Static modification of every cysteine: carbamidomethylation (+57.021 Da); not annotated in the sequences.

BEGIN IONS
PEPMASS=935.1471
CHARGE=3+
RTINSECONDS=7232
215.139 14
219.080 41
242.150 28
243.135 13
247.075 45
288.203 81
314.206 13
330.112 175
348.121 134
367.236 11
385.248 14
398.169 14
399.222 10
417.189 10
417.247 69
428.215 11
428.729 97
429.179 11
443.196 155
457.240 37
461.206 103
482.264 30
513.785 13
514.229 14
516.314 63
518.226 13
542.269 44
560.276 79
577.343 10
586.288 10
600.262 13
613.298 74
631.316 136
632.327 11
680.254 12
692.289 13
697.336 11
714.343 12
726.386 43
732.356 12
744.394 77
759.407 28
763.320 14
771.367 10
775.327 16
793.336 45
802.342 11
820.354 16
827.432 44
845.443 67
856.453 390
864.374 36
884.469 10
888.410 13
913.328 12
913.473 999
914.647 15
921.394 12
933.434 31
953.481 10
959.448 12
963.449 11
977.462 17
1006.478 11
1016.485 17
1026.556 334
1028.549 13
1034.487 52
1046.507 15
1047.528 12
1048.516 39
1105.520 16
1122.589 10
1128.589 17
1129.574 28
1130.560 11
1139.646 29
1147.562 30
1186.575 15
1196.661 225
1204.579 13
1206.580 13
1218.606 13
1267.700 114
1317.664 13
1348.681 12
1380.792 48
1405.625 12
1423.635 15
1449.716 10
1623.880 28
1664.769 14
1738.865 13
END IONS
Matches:
1) DMTIVALTGYDGGELAGLLGPQDVEIR: 0.99
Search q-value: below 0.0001; Protein: DnaA initiator-associating protein DiaA (diaA, P66818); Position in protein: 136-162; Protein's organism: Escherichia coli; Neutral mass: 2802.419 Da; Order not shown by the fragments: D1-M2, G9-D11, G12-E14, Q22-D23, I26-R27
Fragment assignments: 215.14 -> internal TI, 219.08 -> a2, 242.15 -> internal LAG, 243.14 -> internal EL, 247.08 -> b2, 288.20 -> y2, 314.21 -> internal TIV, 330.11 -> b3-H2O, 348.12 -> b3, 398.17 -> internal GPQD, 417.25 -> y3, 428.73 -> y7^2+, 443.20 -> b4-H2O, 457.24 -> y8^2+, 461.21 -> b4, 513.79 -> y9^2+, 516.31 -> y4, 542.27 -> b5-H2O, 560.28 -> b5, 613.30 -> b6-H2O, 631.32 -> b6, 726.39 -> b7-H2O, 744.39 -> b7, 759.41 -> y6, 827.43 -> b8-H2O, 845.44 -> b8, 856.45 -> y7, 884.47 -> b9-H2O, 913.47 -> y8, 1026.56 -> y9, 1047.53 -> b10-H2O, 1122.59 -> y22^2+, 1139.65 -> y10, 1196.66 -> y11, 1267.70 -> y12, 1380.79 -> y13, 1405.63 -> b14-H2O, 1423.64 -> b14, 1623.88 -> y16, 1664.77 -> b17

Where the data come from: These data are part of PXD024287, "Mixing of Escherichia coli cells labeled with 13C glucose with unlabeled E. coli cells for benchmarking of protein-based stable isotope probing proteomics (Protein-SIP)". Species of origin: Escherichia coli. The sample: strain: K-12; material: cell pellet; medium: M9 minimal medium with glucose. Proteins were proteolysed with trypsin. The fragmentation method was HCD, and the measurements were made on Q Exactive Plus.